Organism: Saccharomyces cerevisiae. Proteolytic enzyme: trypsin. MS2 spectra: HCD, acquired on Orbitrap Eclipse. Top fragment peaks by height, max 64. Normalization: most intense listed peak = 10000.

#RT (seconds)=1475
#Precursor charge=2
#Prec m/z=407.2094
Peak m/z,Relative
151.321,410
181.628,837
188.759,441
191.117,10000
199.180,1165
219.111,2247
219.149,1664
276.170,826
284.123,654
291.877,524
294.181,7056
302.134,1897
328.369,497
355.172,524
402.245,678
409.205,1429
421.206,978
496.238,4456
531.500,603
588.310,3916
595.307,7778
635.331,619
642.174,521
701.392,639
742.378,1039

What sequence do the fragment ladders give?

The precursor has m/z 407.2094 and charge 2+, which gives a neutral mass of 812.404 Da.

Reading the y ions from the C-terminus, with water plus a proton (19.018) as the start:
y2 294.181: +275.163 = possibly F + K
y3 409.205: +115.024 = D
y4 496.238: +87.033 = S
y5 595.307: +99.069 = V
y6 742.378: +147.071 = F
Step from the last y ion to MH+: 71.03 = A

Sequence with mass gaps: AFVSD[gap 275.163].

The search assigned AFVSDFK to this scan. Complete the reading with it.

Gap 275.163 -> FK (275.163)
The peptide's calculated mass is 812.407 Da.

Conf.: 99%
Peak identities: a2 191.117; b2 219.111; y2-H2O 276.170; internal-VSD-H2O 284.123; y2 294.181; internal-VSD 302.134; y3 409.205; y4 496.238; y5 595.307; y6 742.378